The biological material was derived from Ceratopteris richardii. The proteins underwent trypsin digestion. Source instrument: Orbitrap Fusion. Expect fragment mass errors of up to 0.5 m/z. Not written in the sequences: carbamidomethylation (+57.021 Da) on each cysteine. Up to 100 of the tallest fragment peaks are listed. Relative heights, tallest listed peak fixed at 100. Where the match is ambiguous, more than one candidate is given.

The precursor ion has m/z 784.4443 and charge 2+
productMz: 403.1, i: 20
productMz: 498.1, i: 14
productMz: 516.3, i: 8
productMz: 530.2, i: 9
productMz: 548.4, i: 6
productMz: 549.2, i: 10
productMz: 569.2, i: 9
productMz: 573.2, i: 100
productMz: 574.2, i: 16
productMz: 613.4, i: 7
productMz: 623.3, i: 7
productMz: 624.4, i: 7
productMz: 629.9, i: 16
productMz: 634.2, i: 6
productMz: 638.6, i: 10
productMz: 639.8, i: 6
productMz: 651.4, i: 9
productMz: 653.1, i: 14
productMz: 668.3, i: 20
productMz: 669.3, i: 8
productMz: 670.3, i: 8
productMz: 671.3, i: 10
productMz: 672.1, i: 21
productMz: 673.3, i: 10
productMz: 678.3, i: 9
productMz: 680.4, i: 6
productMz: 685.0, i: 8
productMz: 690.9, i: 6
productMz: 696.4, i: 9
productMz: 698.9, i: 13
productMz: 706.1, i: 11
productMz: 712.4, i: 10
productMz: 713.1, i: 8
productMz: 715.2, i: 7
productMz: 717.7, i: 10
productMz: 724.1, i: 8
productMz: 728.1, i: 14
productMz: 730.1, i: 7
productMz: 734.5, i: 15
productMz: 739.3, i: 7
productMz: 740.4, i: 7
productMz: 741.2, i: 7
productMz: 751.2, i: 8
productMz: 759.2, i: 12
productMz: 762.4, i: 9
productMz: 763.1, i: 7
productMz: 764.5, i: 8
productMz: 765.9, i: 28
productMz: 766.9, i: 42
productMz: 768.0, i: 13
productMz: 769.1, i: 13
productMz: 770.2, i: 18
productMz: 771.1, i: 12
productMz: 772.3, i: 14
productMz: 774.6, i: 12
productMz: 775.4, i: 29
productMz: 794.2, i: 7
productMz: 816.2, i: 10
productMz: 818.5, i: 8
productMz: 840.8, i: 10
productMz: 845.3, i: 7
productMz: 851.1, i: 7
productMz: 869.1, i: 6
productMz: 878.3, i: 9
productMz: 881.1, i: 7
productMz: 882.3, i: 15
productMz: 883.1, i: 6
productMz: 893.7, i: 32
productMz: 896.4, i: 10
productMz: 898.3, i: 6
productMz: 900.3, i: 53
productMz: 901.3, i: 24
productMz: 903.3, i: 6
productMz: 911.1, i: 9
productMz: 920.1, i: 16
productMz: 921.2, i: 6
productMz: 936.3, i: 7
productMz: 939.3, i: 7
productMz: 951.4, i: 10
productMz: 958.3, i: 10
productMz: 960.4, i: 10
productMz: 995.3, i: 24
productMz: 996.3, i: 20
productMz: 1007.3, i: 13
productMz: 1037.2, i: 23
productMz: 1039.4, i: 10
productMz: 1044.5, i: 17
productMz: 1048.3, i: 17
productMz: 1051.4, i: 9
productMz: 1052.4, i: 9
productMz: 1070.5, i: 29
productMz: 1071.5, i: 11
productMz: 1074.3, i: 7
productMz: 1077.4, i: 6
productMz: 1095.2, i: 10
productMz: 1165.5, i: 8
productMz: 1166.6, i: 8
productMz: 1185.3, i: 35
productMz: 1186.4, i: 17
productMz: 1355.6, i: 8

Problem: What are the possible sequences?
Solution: VLGIDGIDLVGINNR
ID confidence: confident, 99%
Other contenders: none in contention

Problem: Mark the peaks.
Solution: 403.1: y3, 516.3: y4, 573.2: y5, 672.1: y6, 900.3: y8, 1070.5: y10, 1185.3: y11, 1355.6: y13, 678.3: y13 2+, 498.1: b5, 668.3: b7, 896.4: b9, 995.3: b10, 1165.5: b12, 882.3: y8-H2O, 878.3: b9-H2O, 775.4: precursor-H2O 2+, 574.2: y5 M+1, 669.3: b7 M+1, 673.3: y6 M+1, 901.3: y8 M+1, 996.3: b10 M+1, 1071.5: y10 M+1, 1166.6: b12 M+1, 1186.4: y11 M+1

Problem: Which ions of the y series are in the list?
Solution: y3, y4, y5, y6, y8, y10, y11 and y13.

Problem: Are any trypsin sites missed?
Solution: No missed sites.

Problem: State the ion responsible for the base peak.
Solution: At m/z 573.2 the ion is y5, which denotes the last 5 residues (GINNR), charge 1+.

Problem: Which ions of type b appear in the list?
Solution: b5, b7, b9, b10 and b12.